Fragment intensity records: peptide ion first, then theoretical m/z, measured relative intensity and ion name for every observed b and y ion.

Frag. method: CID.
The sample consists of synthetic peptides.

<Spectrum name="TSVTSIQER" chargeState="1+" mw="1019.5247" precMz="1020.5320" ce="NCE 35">
<mz>288.155 304.162 389.203 432.220 476.235 545.304 589.319 632.336 717.378 733.384 832.452 846.420 919.484</mz>
<int>2 27 21 50 12 82 30 100 32 60 68 32 57</int>
<annotation>"b_3" "y_2" "b_4" "y_3" "b_5" "y_4" "b_6" "y_5" "b_7" "y_6" "y_7" "b_8" "y_8"</annotation>
</Spectrum>

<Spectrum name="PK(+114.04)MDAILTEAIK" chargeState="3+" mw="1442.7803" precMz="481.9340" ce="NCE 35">
<mz>147.113 166.121 260.197 281.166 329.155 331.234 337.708 340.198 385.697 394.250 429.768 442.239 460.277 471.238 492.763 552.802 557.284 561.324 586.265 592.803 649.345 657.302 674.408 770.387 787.492 883.471</mz>
<int>4 1 15 4 19 5 64 2 70 15 6 70 20 3 7 2 7 81 5 13 15 73 100 53 2 2</int>
<annotation>"y_1" "y_3++" "y_2" "y_5++" "b_5++" "y_3" "y_6++" "b_2" "b_6++" "y_7++" "y_8++" "b_7++" "y_4" "b_3" "b_8++" "y_10++" "b_9++" "y_5" "b_4" "b_10++" "b_11++" "b_5" "y_6" "b_6" "y_7" "b_7"</annotation>
</Spectrum>

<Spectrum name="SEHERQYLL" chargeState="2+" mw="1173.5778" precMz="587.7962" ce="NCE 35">
<mz>242.095 245.186 354.141 384.175 465.707 479.759 483.183 522.249 639.284 692.409 767.343 821.452 930.406 958.510 1043.490</mz>
<int>1 3 2 5 49 38 3 100 2 5 5 7 10 3 2</int>
<annotation>"b_4++" "y_2" "b_3" "b_6++" "b_7++" "y_7++" "b_4" "b_8++" "b_5" "y_5" "b_6" "y_6" "b_7" "y_7" "b_8"</annotation>
</Spectrum>

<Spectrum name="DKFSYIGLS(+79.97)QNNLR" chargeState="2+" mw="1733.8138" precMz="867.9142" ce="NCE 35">
<mz>288.203 391.198 402.246 478.230 491.229 516.289 546.244 547.771 610.273 629.303 641.293 644.347 667.295 746.353 754.377 780.858 810.401 811.346 924.430 981.451 1091.481 1094.535 1219.539 1257.599 1333.582 1344.631 1447.625 1491.699 1560.709</mz>
<int>2 6 2 5 2 6 5 2 1 1 14 15 3 6 42 2 100 17 14 33 1 15 1 6 1 7 1 4 2</int>
<annotation>"y_2" "b_3" "y_3" "b_4" "y_8++" "y_4" "b_9++" "y_9++" "b_10++" "y_10++" "b_5" "y_5" "b_11++" "y_12++" "b_6" "b_13++" "y_13++" "y_6" "y_7" "y_8" "b_9" "y_9" "b_10" "y_10" "b_11" "y_11" "b_12" "y_12" "b_13"</annotation>
</Spectrum>